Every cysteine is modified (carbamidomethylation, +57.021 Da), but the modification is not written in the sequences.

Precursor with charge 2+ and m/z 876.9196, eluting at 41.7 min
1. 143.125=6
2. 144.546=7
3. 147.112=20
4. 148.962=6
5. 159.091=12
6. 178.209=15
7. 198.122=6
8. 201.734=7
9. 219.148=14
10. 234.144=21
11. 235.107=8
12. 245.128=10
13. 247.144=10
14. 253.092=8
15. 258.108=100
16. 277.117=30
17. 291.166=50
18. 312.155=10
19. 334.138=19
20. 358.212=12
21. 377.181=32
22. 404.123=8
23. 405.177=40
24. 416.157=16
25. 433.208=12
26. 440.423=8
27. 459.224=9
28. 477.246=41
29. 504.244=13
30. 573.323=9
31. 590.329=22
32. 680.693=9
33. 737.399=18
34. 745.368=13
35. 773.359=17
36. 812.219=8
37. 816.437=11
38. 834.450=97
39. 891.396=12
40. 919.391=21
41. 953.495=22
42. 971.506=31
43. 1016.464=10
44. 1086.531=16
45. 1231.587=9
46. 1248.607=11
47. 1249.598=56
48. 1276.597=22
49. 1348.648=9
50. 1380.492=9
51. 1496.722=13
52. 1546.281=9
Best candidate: AGEFVYDHPFLWGSK (near certain)
Formula: C85H113N19O22
Error: -3.5 ppm
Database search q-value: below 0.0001
Organism: Flavobacterium johnsoniae
Neutral mass: 1751.825 Da
Residues whose order the peaks leave open: A1-E3
Interpreted peaks:
  147.112 y1
  159.091 Imm-W
  219.148 internal FV-CO
  234.144 y2
  245.128 internal PF
  247.144 internal FV
  253.092 internal DH
  258.108 b3
  277.117 internal EF
  291.166 y3
  334.138 internal GEF
  358.212 internal PFL
  377.181 a4
  405.177 b4
  416.157 internal YDH
  433.208 internal GEFV
  477.246 y4
  504.244 b5
  590.329 y5
  737.399 y6
  816.437 y7-H2O
  834.450 y7
  891.396 a8
  919.391 b8
  953.495 y8-H2O
  971.506 y8
  1086.531 y9
  1231.587 y10-H2O
  1248.607 a11
  1249.598 y10
  1276.597 b11

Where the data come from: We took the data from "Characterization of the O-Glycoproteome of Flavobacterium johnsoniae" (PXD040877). The sample originates from Flavobacterium johnsoniae UW101. Recorded for this sample: strain: UW101; extract: SDS-PAGE gel bands, trypsin digest. Peptides were produced with trypsin as the protease. The experiment used Orbitrap Fusion Lumos as its mass spectrometer.